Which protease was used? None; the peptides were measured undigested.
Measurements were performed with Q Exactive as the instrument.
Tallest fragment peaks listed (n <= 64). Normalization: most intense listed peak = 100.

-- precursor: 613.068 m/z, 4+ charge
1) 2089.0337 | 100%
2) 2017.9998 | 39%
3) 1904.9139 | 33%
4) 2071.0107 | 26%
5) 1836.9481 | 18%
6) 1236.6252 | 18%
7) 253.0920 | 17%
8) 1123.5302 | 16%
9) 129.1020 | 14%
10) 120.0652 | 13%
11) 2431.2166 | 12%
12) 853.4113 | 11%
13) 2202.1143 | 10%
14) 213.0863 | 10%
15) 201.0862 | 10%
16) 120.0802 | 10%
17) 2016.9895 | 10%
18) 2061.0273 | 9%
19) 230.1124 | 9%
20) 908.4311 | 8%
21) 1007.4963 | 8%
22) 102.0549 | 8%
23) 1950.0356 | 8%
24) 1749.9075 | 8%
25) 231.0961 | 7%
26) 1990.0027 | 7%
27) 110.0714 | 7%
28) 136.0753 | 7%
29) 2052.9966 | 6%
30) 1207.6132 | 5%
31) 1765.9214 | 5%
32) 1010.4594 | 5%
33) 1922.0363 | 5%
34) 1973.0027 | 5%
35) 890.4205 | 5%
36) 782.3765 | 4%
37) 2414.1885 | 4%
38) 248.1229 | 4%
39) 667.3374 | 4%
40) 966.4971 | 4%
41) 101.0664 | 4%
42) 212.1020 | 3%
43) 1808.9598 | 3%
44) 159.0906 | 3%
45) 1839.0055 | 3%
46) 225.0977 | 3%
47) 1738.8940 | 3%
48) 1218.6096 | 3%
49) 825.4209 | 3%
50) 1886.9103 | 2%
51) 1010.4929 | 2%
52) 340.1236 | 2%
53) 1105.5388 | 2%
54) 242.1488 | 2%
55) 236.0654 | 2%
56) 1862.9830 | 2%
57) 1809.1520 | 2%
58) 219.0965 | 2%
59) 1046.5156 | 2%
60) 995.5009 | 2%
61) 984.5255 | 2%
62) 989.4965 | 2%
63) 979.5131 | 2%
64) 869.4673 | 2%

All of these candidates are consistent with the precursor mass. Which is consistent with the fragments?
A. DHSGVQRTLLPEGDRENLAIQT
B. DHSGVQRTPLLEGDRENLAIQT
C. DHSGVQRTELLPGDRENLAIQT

C - DHSGVQRTELLPGDRENLAIQT.

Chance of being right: 99%
Fragment assignments:
y1 120.0652
y2 248.1229
b2 253.0920
b3 340.1236
b9 1010.4594
b11 1236.6252
b12^2 667.3374
b17 1904.9139
b18 2017.9998
b19 2089.0337
b20 2202.1143
y1-H2O 102.0549
y2-H2O 230.1124
y2-NH3 231.0961
b10-H2O 1105.5388
b11-H2O 1218.6096
b17-H2O 1886.9103
b19-H2O 2071.0107
a2 225.0977
a18 1990.0027
a19 2061.0273
internal IQ 242.1488
immonium H 110.0714